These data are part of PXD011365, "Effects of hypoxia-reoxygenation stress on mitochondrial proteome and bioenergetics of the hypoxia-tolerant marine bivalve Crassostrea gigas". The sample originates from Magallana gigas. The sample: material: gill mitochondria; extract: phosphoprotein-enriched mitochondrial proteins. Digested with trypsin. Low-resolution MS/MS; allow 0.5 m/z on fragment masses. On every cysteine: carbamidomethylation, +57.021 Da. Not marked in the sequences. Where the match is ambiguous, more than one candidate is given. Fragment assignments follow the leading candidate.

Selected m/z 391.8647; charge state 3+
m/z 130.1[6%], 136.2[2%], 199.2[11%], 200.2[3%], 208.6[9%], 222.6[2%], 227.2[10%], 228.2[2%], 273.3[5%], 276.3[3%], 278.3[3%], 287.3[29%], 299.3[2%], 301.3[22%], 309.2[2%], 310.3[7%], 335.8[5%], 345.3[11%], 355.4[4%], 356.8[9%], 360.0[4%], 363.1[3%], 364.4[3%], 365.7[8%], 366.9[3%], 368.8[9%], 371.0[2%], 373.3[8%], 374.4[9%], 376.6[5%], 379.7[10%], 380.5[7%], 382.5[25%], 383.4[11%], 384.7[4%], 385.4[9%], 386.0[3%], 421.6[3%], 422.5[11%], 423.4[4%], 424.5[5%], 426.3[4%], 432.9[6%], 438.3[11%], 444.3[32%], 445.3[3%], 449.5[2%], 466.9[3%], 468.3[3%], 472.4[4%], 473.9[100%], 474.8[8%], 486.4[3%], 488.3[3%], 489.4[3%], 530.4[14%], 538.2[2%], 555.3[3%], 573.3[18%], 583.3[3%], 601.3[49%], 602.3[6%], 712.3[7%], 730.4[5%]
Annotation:
* 310.3 = y2 +YK
* 438.3 = y3 +Q
* 601.3 = y4 +Y
* 301.3 = y4++
* 730.4 = y5 +E
* 365.7 = y5++
* 345.3 = b3 +KSE
* 444.3 = b4 +V
* 573.3 = b5 +E
* 287.3 = b5++
* 368.8 = b6++ +Y
* 356.8 = y5-H2O++
* 199.2 = b2-NH3
* 426.3 = b4-H2O
* 136.2 = imm Y
* 445.3 = b4 isotope
* 602.3 = y4 isotope
Match: KSEVEYQYK, 99%
Modified residues: none | Chemical formula: C53H80N12O18 | Monoisotopic mass: 1172.5714 Da | Error: +0.8 ppm | Matched intensity: 40% | Bonds covered: 5 of 8 | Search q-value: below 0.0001 | Measured neutral mass: 1172.572 Da